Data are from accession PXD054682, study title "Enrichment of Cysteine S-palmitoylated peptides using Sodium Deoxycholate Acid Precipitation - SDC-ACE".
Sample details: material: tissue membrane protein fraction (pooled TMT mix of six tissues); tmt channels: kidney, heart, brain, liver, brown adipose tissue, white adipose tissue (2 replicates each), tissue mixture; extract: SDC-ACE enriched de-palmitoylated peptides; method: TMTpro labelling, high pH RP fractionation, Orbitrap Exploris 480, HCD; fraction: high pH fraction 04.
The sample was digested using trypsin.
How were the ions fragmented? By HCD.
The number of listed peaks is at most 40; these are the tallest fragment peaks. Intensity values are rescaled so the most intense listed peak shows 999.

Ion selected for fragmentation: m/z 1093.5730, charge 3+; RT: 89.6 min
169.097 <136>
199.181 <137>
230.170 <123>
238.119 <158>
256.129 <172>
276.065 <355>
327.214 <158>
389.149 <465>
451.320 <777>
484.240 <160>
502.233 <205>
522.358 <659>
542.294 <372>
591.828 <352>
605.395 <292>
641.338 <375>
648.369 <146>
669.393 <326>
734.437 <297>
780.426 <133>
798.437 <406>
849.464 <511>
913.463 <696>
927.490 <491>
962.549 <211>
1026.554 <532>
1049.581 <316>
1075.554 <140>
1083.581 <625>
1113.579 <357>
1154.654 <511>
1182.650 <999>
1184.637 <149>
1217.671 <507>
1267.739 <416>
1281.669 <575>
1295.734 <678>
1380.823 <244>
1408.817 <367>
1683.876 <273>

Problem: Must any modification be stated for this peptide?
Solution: Yes. Modification list: carbamidomethylation on C15, oxidation on M26 and a TMTpro tag on K28.

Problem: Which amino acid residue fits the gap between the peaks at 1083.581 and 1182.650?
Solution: For a gap of 99.069, the match is valine (V), with residue mass 99.068.

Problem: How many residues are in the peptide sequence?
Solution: The peptide is 28 residues long.

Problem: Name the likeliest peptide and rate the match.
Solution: LGRPSLSSEVGVIIC[Carbamidomethyl]DISNPASLDEM[Oxidation]AK[TMTpro]
Chance of being right: 99%
Close rivals: n/a

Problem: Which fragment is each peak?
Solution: internal PA (169.097), internal PAS-H2O (238.119), internal PAS (256.129), internal C[Carbamidomethyl]D (276.065), b(3)+ (327.214), internal IC[Carbamidomethyl]D (389.149), y(1)+ (451.320), internal PASLD (484.240), internal IIC[Carbamidomethyl]D (502.233), y(2)+ (522.358), b(11)++ (542.294), b(12)++ (591.828), y(3)-CH4SO+ (605.395), y(9)++ (641.338), b(13)++ (648.369), y(3)+ (669.393), y(4)-CH4SO+ (734.437), y(4)-H2O+ (780.426), y(5)-CH4SO+ (849.464), y(5)+ (913.463), b(9)+ (927.490), y(6)-CH4SO+ (962.549), b(10)+ (1026.554), y(7)-CH4SO+ (1049.581), b(11)+ (1083.581), y(7)+ (1113.579), a(12)+ (1154.654), b(12)+ (1182.650), y(9)-CH4SO+ (1217.671), a(13)+ (1267.739), y(9)+ (1281.669), b(13)+ (1295.734), a(14)+ (1380.823), b(14)+ (1408.817), b(16)+ (1683.876)

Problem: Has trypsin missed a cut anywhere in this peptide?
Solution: Missed cleavages: none.

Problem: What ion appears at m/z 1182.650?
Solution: That peak, m/z 1182.650, is b(12)+: the first 12 residues (LGRPSLSSEVGV), charge 1+.